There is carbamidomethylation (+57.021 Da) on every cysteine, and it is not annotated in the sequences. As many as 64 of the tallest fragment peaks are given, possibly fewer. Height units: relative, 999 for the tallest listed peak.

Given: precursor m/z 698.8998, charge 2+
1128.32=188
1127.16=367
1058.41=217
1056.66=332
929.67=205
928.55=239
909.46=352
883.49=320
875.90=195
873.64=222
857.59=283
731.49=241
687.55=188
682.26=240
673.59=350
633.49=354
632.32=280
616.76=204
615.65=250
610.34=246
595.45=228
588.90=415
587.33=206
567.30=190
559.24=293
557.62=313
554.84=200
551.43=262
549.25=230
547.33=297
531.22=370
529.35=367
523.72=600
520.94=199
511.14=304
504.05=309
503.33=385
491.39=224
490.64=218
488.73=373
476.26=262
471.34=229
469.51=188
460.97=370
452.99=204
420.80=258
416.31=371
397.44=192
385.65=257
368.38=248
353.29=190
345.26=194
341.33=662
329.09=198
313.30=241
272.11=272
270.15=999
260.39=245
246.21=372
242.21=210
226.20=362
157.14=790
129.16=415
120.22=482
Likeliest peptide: (carb)-LIQAAQEAVAIAR, probability 0.75; else (carb)-LIAQAQEAVAIAR, probability 0.10
Precursor neutral mass: 1395.785 Da
Marked peaks (first sequence):
1128.32=188 [unassigned]
1127.16=367 [unassigned]
1058.41=217 [unassigned]
1056.66=332 [unassigned]
929.67=205 [unassigned]
928.55=239 [y9]
909.46=352 [unassigned]
883.49=320 [unassigned]
875.90=195 [unassigned]
873.64=222 [unassigned]
857.59=283 [y8]
731.49=241 [unassigned]
687.55=188 [unassigned]
682.26=240 [unassigned]
673.59=350 [unassigned]
633.49=354 [unassigned]
632.32=280 [unassigned]
616.76=204 [unassigned]
615.65=250 [unassigned]
610.34=246 [unassigned]
595.45=228 [unassigned]
588.90=415 [unassigned]
587.33=206 [unassigned]
567.30=190 [unassigned]
559.24=293 [unassigned]
557.62=313 [unassigned]
554.84=200 [unassigned]
551.43=262 [unassigned]
549.25=230 [unassigned]
547.33=297 [unassigned]
531.22=370 [unassigned]
529.35=367 [y5]
523.72=600 [unassigned]
520.94=199 [unassigned]
511.14=304 [unassigned]
504.05=309 [unassigned]
503.33=385 [unassigned]
491.39=224 [unassigned]
490.64=218 [unassigned]
488.73=373 [unassigned]
476.26=262 [unassigned]
471.34=229 [unassigned]
469.51=188 [unassigned]
460.97=370 [unassigned]
452.99=204 [unassigned]
420.80=258 [unassigned]
416.31=371 [unassigned]
397.44=192 [unassigned]
385.65=257 [unassigned]
368.38=248 [unassigned]
353.29=190 [unassigned]
345.26=194 [unassigned]
341.33=662 [unassigned]
329.09=198 [unassigned]
313.30=241 [unassigned]
272.11=272 [unassigned]
270.15=999 [b2]
260.39=245 [unassigned]
246.21=372 [y2]
242.21=210 [a2]
226.20=362 [unassigned]
157.14=790 [b1]
129.16=415 [a1]
120.22=482 [unassigned]

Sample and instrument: The sample analysed here came from Methylorubrum extorquens PA1. Recorded for this sample: strain: PA1; material: bacterial cells. The protein sample was treated with trypsin for digestion. Note that the data were acquired on Orbitrap Fusion with HCD fragmentation. Fragment masses are of low resolution, good to about 0.5 m/z.